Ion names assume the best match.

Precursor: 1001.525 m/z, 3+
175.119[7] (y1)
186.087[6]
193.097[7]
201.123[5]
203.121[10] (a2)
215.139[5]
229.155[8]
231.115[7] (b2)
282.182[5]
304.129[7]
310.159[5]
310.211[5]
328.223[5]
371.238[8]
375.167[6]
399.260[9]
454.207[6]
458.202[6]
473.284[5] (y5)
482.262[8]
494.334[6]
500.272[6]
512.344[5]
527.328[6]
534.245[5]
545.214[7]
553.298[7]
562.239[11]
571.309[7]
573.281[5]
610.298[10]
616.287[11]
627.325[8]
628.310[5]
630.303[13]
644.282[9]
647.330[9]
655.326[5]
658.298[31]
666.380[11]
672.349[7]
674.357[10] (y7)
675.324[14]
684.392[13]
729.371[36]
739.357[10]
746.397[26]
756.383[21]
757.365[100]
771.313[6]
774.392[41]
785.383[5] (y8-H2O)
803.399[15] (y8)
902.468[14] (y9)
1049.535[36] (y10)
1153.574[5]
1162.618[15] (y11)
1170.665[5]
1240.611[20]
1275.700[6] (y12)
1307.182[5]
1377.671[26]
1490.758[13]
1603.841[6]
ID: MVVDSNALAQEKGLEAALIFVENSGLAGR
Probability correct: 90%
Next best: none
Molecular formula: C130H216N36O43S
Monoisotopic mass: 3001.5543 Da
Explained intensity: 17%
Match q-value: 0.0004
Precursor neutral mass: 3001.553 Da
Order taken from the database: M1-V2, V3-A17, N23-S24, G25-G28

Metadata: Material from Drosophila melanogaster was analysed. Sample details: material: ovary; genotype: transgenic Zucchini-TurboID; treatment: bait: Zucchini-TurboID; extract: streptavidin-enriched biotinylated peptides. Peptides were produced with trypsin as the protease. Spectra were recorded on Orbitrap Eclipse using HCD fragmentation.